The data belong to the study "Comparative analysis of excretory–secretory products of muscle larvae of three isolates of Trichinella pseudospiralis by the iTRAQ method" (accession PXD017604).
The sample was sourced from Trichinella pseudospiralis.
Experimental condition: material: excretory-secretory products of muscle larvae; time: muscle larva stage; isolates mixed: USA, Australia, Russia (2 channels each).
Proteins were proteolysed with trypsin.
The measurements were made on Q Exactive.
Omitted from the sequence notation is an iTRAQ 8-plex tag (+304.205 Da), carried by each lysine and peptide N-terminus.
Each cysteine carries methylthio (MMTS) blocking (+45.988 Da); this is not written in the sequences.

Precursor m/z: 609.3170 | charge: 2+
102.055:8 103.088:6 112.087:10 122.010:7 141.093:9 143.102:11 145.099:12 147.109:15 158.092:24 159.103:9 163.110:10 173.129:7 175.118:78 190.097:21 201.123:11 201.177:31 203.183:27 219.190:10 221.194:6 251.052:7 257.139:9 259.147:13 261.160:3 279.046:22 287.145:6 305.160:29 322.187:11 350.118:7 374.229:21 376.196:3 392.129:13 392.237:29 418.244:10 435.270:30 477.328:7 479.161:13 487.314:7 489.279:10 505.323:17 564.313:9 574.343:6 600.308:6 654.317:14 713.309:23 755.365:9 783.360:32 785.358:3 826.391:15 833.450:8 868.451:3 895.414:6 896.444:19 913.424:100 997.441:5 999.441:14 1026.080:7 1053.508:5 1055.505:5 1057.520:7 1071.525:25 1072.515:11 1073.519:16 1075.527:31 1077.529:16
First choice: SICELFR
Posterior probability: 99%
Modifications: only the fixed ones; Error: -4.6 ppm; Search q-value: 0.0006; Neutral mass: 1216.619 Da
Identified fragments:
175.118  y1
322.187  y2
435.270  y3
564.313  y4
713.309  y5
826.391  y6
392.237  b1
505.323  b2
654.317  b3
783.360  b4
896.444  b5
158.092  y1-NH3
305.160  y2-NH3
418.244  y3-NH3
487.314  b2-H2O
477.328  a2
755.365  a4
868.451  a5
600.308  precursor-H2O^2
392.129  ICE internal
102.055  immonium E
112.087  immonium R-NH3